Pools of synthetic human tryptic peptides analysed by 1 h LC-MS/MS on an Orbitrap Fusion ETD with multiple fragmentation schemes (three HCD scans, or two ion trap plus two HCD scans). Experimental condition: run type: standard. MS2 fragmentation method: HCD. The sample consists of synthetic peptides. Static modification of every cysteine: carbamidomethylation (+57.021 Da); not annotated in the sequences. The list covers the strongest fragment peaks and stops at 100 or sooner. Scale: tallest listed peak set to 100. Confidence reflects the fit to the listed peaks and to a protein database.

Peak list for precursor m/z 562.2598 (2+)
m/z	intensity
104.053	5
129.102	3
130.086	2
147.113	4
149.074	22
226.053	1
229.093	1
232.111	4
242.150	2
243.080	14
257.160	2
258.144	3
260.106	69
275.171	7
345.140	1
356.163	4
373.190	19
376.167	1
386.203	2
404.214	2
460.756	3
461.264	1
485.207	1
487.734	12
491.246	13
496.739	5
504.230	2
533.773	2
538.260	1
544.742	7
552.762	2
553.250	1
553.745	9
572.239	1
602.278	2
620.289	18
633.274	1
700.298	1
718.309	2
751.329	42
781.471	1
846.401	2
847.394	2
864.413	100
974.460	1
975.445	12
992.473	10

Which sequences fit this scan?
MQLMESEQK, probability 0.99

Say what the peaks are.
y7	864.413
b2	260.106
y6	751.329
b3	373.190
y5	620.289
b2-NH3	243.080
y4	491.246
y8-H2O^2	487.734
y8-NH3	975.445
y8	992.473
parent-NH3^2	553.745
y2	275.171
Imm-M	104.053
y8^2	496.739
y1	147.113
a2	232.111
b3-NH3	356.163
y2-NH3	258.144
y1-H2O	129.102
y5-H2O	602.278
y7-H2O	846.401
y2-H2O	257.160
y7-NH3	847.394
y3-H2O	386.203
y3	404.214
y1-NH3	130.086
b4	504.230
QL internal	242.150
parent-H2O^2	553.250
y6^2	376.167
y8-H2O	974.460
b5	633.274
SEQ internal	345.140